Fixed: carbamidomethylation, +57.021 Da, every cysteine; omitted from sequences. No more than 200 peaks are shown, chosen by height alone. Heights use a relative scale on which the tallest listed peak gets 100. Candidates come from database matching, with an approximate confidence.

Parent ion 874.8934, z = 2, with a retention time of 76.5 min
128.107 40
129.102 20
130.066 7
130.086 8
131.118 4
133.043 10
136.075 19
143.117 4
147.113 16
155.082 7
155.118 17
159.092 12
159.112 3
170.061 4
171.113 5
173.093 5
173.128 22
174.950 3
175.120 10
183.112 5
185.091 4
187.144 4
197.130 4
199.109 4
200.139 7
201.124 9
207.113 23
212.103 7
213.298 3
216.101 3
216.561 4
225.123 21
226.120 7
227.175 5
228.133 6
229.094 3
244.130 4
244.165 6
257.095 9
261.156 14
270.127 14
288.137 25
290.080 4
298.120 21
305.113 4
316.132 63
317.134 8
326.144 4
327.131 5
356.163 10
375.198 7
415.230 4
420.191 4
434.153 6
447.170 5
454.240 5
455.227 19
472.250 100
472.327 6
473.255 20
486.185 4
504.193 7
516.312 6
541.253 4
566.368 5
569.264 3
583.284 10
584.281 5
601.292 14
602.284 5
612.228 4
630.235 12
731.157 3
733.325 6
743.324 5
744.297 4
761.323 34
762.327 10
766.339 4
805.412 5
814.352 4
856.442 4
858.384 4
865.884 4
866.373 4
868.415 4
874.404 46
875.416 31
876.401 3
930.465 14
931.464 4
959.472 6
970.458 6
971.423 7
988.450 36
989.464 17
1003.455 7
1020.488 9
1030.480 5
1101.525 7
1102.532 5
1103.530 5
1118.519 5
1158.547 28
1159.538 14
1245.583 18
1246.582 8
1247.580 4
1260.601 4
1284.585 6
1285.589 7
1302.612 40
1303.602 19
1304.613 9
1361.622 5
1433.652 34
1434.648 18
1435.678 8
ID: (ac)-LCMGSGLNLCEPNNK
Match confidence: probable
Mods: acetylation on the N-terminus
Elemental formula: C70H117N21O25S3
Mass error: +1.8 ppm
Explained intensity: 58%
Bond coverage: 12 of 14
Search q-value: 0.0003
Protein: Serotransferrin (TF, P02787)
Position in protein: 516-530
Organism: Homo sapiens
Order not shown by the fragments: L1-C2, N8-L9
Annotation: 128.11 (a1) | 129.10 (y1-H2O) | 130.09 (y1-NH3) | 133.04 (imm. C(cam)) | 143.12 (GL-CO internal) | 147.11 (y1) | 171.11 (GL internal) | 200.14 (LN-CO internal) | 212.10 (PN internal) | 228.13 (LN internal) | 229.09 (NN internal) | 244.13 (y2-NH3) | 261.16 (y2) | 288.14 (a2) | 290.08 (CE internal) | 298.12 (b2-H2O) | 316.13 (b2) | 317.13 (b2 13C) | 326.14 (PNN internal) | 375.20 (y3) | 447.17 (b3) | 454.24 (y4-H2O) | 455.23 (y4-NH3) | 472.25 (y4) | 473.26 (y4 13C) | 486.19 (b4-H2O) | 504.19 (b4) | 583.28 (y5-H2O) | 601.29 (y5) | 630.24 (b6-H2O) | 743.32 (b7-H2O) | 744.30 (y6-NH3) | 761.32 (b7) | 762.33 (b7 13C) | 865.88 (p-H2O²⁺) | 866.37 (p-NH3²⁺) | 970.46 (b9-H2O) | 971.42 (b9-NH3) | 988.45 (b9) | 1101.53 (y9) | 1102.53 (y9 13C) | 1103.53 (y9 13C2) | 1158.55 (y10) | 1245.58 (y11) | 1246.58 (y11 13C) | 1247.58 (y11 13C2) | 1284.59 (y12-H2O) | 1285.59 (y12-NH3) | 1302.61 (y12) | 1433.65 (y13) | 1434.65 (y13 13C)

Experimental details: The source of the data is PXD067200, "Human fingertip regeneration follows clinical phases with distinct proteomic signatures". This sample is of Homo sapiens origin. Experimental condition: material: wound fluid; clinical group: fingertip amputation wound; treatment: silicone finger cap. The peptides result from digestion with trypsin. The measurements were made on Q Exactive HF.